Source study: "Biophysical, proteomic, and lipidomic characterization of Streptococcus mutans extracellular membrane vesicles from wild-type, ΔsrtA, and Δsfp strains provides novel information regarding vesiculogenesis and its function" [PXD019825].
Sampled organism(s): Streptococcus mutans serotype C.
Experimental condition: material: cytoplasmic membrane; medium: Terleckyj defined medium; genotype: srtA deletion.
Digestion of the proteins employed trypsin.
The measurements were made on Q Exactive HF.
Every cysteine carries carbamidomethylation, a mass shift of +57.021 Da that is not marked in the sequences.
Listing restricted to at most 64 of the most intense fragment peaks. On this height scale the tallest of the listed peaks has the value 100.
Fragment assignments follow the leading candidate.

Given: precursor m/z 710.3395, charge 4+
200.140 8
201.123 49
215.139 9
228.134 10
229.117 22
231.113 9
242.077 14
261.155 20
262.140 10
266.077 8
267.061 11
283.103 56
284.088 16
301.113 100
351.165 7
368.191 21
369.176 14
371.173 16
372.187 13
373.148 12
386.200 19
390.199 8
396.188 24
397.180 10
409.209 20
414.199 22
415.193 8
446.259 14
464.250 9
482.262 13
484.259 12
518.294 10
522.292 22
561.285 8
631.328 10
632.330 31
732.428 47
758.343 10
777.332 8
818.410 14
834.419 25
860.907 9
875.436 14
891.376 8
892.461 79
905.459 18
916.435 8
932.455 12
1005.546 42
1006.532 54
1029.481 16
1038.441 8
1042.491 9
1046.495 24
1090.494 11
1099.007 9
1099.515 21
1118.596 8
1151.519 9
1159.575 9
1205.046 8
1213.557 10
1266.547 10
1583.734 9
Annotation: {"261.155": "y2", "390.199": "y3", "518.294": "y4", "632.330": "y5", "818.410": "y6", "932.455": "y7", "1046.495": "y8", "1159.575": "y9", "1583.734": "y12", "860.907": "y13²⁺", "1099.007": "y17²⁺", "301.113": "b3", "414.199": "b4", "372.187": "y3-H2O", "1029.481": "y8-NH3", "916.435": "y14-NH3²⁺", "1090.494": "y17-NH3²⁺", "283.103": "b3-H2O", "284.088": "b3-NH3", "396.188": "b4-H2O", "386.200": "a4", "1099.515": "y17²⁺ iso1"}
Putative peptide: NGEIDINSFQHYNFLNNWNKENK
Estimated confidence: 0.99
Error: +4.6 ppm
Matched intensity: 39%
Bonds covered: 13 of 22
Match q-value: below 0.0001
Residues whose order the peaks leave open: N1-E3, D5-I6, N7-Q10, Y12-F14, N22-K23